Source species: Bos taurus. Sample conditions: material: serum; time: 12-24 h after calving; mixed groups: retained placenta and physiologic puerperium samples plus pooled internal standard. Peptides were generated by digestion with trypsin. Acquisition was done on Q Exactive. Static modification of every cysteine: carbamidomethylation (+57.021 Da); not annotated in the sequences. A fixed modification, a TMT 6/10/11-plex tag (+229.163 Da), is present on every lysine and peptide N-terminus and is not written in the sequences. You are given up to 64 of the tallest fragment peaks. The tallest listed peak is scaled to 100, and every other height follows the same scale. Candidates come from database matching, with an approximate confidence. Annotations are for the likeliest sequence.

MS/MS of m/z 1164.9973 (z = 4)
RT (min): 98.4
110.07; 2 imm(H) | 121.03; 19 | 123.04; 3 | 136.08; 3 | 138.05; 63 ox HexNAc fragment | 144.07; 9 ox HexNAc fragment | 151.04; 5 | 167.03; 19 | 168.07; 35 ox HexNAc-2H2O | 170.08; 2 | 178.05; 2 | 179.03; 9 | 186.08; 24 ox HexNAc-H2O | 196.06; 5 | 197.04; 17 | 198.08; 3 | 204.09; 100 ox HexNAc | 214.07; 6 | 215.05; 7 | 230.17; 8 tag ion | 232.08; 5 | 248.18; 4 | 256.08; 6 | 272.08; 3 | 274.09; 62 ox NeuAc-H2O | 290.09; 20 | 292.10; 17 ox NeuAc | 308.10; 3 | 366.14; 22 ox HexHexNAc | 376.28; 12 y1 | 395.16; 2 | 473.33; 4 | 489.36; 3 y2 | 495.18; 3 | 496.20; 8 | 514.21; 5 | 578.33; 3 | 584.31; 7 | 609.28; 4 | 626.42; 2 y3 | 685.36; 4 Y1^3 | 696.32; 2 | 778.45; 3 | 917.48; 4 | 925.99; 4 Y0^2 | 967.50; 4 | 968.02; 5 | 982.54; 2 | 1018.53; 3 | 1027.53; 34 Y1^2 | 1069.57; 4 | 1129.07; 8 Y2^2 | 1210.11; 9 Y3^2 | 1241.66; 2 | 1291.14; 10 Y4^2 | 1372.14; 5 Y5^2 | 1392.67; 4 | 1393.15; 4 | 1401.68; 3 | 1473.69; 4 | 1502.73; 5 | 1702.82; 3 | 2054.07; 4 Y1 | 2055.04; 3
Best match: NENFNFTEHLK carrying about 2806 Da of N-glycan of unsettled composition (90%)
Measured neutral mass: 4655.960 Da